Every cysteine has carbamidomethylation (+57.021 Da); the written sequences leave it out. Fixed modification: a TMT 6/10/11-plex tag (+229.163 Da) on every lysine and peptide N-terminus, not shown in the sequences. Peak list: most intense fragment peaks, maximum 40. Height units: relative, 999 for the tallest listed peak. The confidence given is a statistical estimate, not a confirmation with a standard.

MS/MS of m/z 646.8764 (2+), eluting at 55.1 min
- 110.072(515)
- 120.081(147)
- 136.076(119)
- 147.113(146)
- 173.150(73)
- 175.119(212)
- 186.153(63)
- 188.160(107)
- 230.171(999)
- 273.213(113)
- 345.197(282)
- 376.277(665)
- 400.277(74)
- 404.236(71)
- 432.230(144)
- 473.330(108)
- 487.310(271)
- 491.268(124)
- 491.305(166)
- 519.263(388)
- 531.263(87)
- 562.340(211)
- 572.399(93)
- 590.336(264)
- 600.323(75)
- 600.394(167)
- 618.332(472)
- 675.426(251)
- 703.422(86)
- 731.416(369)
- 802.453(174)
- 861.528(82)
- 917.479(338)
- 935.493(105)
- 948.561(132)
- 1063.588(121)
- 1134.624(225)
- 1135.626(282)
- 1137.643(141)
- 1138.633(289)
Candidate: DSSVLADK
Chance of being right: 99%
Modifications: only the fixed ones
Mass error: -0.5 ppm
Cleavages seen: 7 of 7
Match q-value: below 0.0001
Source protein: Dolichyl-diphosphooligosaccharide--protein glycosyltransferase subunit 2 (OstDelta, Q7K110)
Position in protein: 319-326
Measured neutral mass: 1291.738 Da
Fragment assignments:
- 110.072(515) n/a
- 120.081(147) n/a
- 136.076(119) n/a
- 147.113(146) n/a
- 173.150(73) n/a
- 175.119(212) n/a
- 186.153(63) n/a
- 188.160(107) n/a
- 230.171(999) tag ion
- 273.213(113) n/a
- 345.197(282) b1
- 376.277(665) y1
- 400.277(74) n/a
- 404.236(71) a2
- 432.230(144) b2
- 473.330(108) n/a
- 487.310(271) n/a
- 491.268(124) a3
- 491.305(166) y2
- 519.263(388) b3
- 531.263(87) n/a
- 562.340(211) y3
- 572.399(93) n/a
- 590.336(264) a4
- 600.323(75) b4-18
- 600.394(167) n/a
- 618.332(472) b4
- 675.426(251) y4
- 703.422(86) a5
- 731.416(369) b5
- 802.453(174) b6
- 861.528(82) y6
- 917.479(338) b7
- 935.493(105) n/a
- 948.561(132) y7
- 1063.588(121) n/a
- 1134.624(225) n/a
- 1135.626(282) n/a
- 1137.643(141) n/a
- 1138.633(289) n/a

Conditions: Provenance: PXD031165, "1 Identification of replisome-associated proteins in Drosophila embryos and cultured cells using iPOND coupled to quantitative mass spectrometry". The biological material was derived from Drosophila melanogaster. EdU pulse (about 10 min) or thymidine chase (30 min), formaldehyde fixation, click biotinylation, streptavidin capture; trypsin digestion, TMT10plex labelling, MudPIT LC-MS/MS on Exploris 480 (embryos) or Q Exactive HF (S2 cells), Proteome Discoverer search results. Experimental condition: extract: iPOND streptavidin pull-down of EdU-labelled nascent chromatin; multiplexed conditions: EdU pulse and thymidine chase replicates. The proteins were cleaved with trypsin. The fragments were produced by HCD.